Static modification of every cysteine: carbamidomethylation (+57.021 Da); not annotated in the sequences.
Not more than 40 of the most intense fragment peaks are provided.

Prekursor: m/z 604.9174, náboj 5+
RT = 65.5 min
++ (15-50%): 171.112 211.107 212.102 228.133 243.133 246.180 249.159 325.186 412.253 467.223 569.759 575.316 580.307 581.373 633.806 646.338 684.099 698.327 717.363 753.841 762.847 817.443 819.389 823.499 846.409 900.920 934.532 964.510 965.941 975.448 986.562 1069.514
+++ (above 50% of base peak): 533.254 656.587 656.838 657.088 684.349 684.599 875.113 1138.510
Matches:
1. GLVQPTRLLLEYLEEKYEEHLYER, 0.99
Mods: none
Chemical formula: C138H214N34O42
Calculated mass: 3019.5655 Da
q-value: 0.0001
Neutral mass: 3019.551 Da
Order not fixed by the main ion series: G1-L2, V3-Q4, P5-E11, Y22-R24
Assigned peaks: b2 (171.11); int. VQP (325.19); y3 (467.22); y8(2+) (569.76); y4 (580.31); int. PTRLL (581.37); y9(2+) (633.81); y10(2+) (698.33); y5 (717.36); y11-18(2+) (753.84); y11(2+) (762.85); y12(2+) (819.39); y6 (846.41); y20(3+) (875.11); y13(2+) (900.92); y7 (975.45); y16-18(2+) (1069.51); y8 (1138.51)

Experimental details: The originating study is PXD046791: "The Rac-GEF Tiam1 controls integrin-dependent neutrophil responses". This one is from Mus musculus. The study asks how the Rac-GEF Tiam1 controls neutrophil adhesion, migration and effector responses. Proteins binding nucleotide-free GST-Rac1-G15A were pulled down from fMLP-stimulated wild type and Tiam1 knockout mouse neutrophils and identified by mass spectrometry. The sample: material: neutrophils; treatment: fMLP; bait GST-Rac1-G15A; extract: GST-Rac1-G15A pull-down, high-pH reversed-phase fractions. Protein digestion was performed with trypsin. Instrument: Orbitrap Fusion Lumos (fragmentation by HCD).